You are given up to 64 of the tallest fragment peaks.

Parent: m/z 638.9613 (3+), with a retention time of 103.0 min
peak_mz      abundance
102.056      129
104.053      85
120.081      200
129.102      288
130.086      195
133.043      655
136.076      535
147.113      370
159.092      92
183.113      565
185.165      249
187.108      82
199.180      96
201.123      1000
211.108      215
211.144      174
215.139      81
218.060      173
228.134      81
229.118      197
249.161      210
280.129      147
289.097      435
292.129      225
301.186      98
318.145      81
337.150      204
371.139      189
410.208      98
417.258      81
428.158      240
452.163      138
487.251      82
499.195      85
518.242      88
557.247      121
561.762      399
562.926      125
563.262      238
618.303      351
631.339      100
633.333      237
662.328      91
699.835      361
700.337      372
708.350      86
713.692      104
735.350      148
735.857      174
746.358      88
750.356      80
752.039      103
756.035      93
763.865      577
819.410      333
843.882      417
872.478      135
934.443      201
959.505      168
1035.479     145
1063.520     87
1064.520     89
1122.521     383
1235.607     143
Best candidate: EVC(+57.02)GAYLSTDWSERNK (prob. 0.99)
Mods: carbamidomethylation on C3
Theoretical neutral mass: 1913.8578 Da
Matched intensity: 73%
Cleavages seen: 12 of 15
Source protein: TBC1 domain family member 24 (TBC1D24, Q9ULP9)
Residues: 402-417
Species: Homo sapiens
Assigned peaks:
102.056 a1
129.102 y1-H2O
130.086 y1-NH3
133.043 C(cam) immonium
136.076 Y immonium
147.113 y1
159.092 W immonium
201.123 a2
211.108 b2-H2O
218.060 internal-C(+57.02)G
229.118 b2
289.097 internal-C(+57.02)GA
292.129 internal-GAY
371.139 b3-H2O
410.208 y6²⁺
417.258 y3
428.158 b4-H2O
452.163 internal-C(+57.02)GAY
499.195 b5-H2O
518.242 y8²⁺
561.762 y9²⁺
562.926 y14³⁺
563.262 y14³⁺ iso1
618.303 y10²⁺
633.333 y5
699.835 y11²⁺
700.337 y11²⁺ iso1
735.350 y12²⁺
735.857 y12²⁺ iso1
763.865 y13²⁺
819.410 y6
843.882 y14²⁺
934.443 y7
1035.479 y8
1122.521 y9
1235.607 y10

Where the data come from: Organism: Homo sapiens. Experimental condition: material: colorectal tissue, microdissected cells (FFPE); clinical group: adenoma. Enzyme: trypsin. Fragmentation: HCD.